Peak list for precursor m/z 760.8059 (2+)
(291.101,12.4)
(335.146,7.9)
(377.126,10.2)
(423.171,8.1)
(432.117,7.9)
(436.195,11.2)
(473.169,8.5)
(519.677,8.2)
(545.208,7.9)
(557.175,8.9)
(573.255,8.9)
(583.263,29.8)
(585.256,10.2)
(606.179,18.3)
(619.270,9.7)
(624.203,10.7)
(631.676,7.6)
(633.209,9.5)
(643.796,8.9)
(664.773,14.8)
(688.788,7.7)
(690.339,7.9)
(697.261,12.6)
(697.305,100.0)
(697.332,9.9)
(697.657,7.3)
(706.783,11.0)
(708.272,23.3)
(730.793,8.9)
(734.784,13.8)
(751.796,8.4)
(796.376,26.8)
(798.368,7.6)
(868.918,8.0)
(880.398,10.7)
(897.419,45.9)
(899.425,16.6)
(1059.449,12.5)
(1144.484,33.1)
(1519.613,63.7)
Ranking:
* SSSDSC[Carbamidomethyl]TVNFTC[Carbamidomethyl]R, almost certain, 99%
Monoisotopic mass: 1519.6031 Da; Precursor mass error: -3.9 ppm; Cleavages seen: 7 of 12; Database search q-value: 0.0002; Neutral mass: 1519.597 Da
Marked peaks: 335.146 (y2); 436.195 (y3); 583.263 (y4); 697.305 (y5); 796.376 (y6); 897.419 (y7); 1144.484 (y9); 377.126 (b4); 880.398 (y7-NH3); 664.773 (y11-H2O(2+)); 708.272 (y12-H2O(2+)); 606.179 (b6-H2O); 751.796 (precursor-H2O(2+))

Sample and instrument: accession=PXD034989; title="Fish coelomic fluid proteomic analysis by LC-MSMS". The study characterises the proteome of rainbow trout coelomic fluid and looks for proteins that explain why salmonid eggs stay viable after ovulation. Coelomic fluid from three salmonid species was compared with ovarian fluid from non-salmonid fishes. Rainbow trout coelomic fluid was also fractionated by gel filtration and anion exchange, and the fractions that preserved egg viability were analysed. Cleaved with trypsin. Which instrument? timsTOF Pro.